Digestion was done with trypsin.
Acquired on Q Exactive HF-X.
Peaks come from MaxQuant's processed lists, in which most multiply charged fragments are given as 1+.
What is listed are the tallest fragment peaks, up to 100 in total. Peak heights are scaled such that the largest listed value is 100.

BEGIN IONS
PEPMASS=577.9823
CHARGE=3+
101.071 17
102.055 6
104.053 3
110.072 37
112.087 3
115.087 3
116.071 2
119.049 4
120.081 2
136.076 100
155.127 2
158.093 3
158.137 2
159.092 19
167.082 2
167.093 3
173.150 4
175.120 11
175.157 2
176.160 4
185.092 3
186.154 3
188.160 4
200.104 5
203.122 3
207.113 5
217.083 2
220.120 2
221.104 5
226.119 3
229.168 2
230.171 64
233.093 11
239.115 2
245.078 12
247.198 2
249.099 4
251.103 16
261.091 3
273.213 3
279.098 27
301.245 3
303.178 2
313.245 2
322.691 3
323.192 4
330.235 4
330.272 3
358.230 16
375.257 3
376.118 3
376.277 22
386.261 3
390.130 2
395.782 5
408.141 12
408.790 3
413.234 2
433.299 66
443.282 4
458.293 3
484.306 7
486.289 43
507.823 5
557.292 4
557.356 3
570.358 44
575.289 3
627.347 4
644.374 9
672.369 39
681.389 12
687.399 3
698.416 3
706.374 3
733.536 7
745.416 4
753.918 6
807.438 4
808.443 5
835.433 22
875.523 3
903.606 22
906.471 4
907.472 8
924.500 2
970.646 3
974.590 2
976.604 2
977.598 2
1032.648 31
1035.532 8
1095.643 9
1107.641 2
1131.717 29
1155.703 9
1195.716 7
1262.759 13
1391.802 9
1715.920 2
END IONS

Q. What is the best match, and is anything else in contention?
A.
1. [TMT6plex]-QQWYAQQHGK[TMT6plex] 99%

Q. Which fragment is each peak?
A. y1 376.28, y2 433.30, y3 570.36, y4 698.42, b1 358.23, b2 486.29, b3 672.37, b4 835.43, b5 906.47, y4-NH3 681.39, a1 330.24, a2 458.29, a3 644.37, a4 807.44, int. AQ 200.10, imm. Q 101.07, imm. H 110.07, imm. Y 136.08, imm. W 159.09, tag ion 230.17

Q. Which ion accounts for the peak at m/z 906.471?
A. Identity of m/z 906.471: b5 - the first 5 residues (QQWYA), charge 1+.